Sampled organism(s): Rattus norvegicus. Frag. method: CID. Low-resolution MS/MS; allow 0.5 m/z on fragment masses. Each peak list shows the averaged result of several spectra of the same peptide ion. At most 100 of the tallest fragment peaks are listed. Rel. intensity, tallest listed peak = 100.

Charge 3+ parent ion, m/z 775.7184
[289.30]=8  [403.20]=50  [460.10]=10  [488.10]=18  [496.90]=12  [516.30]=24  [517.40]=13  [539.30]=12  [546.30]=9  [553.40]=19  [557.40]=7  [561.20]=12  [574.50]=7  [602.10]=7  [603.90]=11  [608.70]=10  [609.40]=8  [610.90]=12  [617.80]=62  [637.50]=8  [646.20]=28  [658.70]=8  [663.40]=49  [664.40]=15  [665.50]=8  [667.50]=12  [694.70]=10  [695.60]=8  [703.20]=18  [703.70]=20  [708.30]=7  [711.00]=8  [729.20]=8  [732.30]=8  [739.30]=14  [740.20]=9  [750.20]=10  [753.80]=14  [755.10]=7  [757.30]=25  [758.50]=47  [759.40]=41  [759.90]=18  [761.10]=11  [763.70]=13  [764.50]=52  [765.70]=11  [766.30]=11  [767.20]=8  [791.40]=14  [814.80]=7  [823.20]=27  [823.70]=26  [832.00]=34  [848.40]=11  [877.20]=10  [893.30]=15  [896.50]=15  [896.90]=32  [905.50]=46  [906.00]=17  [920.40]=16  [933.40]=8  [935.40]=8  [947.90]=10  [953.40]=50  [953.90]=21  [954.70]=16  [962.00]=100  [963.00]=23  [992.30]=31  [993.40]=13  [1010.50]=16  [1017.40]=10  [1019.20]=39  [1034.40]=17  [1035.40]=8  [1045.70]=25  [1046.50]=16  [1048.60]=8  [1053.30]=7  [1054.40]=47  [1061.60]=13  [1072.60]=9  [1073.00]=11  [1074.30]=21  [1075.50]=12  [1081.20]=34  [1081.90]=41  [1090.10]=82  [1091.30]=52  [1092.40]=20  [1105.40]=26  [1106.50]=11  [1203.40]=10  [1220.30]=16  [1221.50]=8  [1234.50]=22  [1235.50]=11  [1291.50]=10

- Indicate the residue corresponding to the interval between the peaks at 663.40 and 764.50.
  They sit 101.10 apart, and that matches threonine (T) (residue mass 101.05).

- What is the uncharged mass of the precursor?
  2324.133 Da = 3 × (m/z − 1.00728).

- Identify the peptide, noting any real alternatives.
  QLFCWIDKWIDLTMEDIR
Probability: 0.98

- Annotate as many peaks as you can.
  403.20,y3
663.40,y5
764.50,y6
992.30,y8
496.90,y8 2+
1105.40,y9
553.40,y9 2+
1291.50,y10
791.40,b6
1034.40,b8
610.90,b9 2+
667.50,b10 2+
832.00,b13 2+
962.00,b15 2+
637.50,y10-H2O 2+
646.20,y10 2+ or y5-NH3
664.40,y5 isotope
993.40,y8 isotope
1035.40,b8 isotope
1106.50,y9 isotope